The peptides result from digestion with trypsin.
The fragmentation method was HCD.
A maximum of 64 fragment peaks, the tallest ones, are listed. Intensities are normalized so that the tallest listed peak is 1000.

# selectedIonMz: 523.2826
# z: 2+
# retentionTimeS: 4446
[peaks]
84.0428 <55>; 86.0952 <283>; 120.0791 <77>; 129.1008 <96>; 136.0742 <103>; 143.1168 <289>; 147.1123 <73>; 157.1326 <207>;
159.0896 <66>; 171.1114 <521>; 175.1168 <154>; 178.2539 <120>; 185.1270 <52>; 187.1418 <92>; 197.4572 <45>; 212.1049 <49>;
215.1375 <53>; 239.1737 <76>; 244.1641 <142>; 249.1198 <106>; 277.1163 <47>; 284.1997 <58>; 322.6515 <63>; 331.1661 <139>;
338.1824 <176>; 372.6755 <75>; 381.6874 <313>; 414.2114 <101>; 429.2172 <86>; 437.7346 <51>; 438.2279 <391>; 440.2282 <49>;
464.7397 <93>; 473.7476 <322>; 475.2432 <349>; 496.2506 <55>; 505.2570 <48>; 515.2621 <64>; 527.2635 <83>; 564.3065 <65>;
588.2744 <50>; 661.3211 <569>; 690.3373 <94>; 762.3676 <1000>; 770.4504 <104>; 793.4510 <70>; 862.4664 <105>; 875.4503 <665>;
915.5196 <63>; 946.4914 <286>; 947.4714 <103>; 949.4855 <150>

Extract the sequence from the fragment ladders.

Precursor: m/z 523.2826; charge: 2+; neutral mass: 1044.551 Da.

y series, read from the C-terminus, beginning at water plus a proton (19.018):
y1 175.1168: +156.0990 = R
y2 338.1824: +163.0656 = Y
y3 475.2432: +137.0608 = H
y4 661.3211: +186.0779 = W
y5 762.3676: +101.0465 = T
y6 875.4503: +113.0827 = L/I
y7 946.4914: +71.0411 = A
Step from the last y ion to MH+: 99.07 = V

From the N-terminus, the b series, with one proton (1.007) as its origin:
b2 171.1114: +170.1041 = possibly A + V, or G + L/I (order not shown)
b3 284.1997: +113.0883 = L/I

VALTWHYR matches; calculated mass 1044.550 Da. The ladders do not distinguish L from I.

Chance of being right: 99%
Peak annotations:
ion	m/z
Imm-L/I	86.0952
Imm-Y	136.0742
a2	143.1168
int. AL-CO	157.1326
Imm-W	159.0896
b2	171.1114
y1	175.1168
int. AL	185.1270
int. LT	215.1375
b3	284.1997
y4-NH3++	322.6515
y4++	331.1661
y2	338.1824
y5-H2O++	372.6755
y5++	381.6874
y6-H2O++	429.2172
y6++	438.2279
y7-H2O++	464.7397
y7++	473.7476
y3	475.2432
y4	661.3211
y5	762.3676
y6	875.4503
y7	946.4914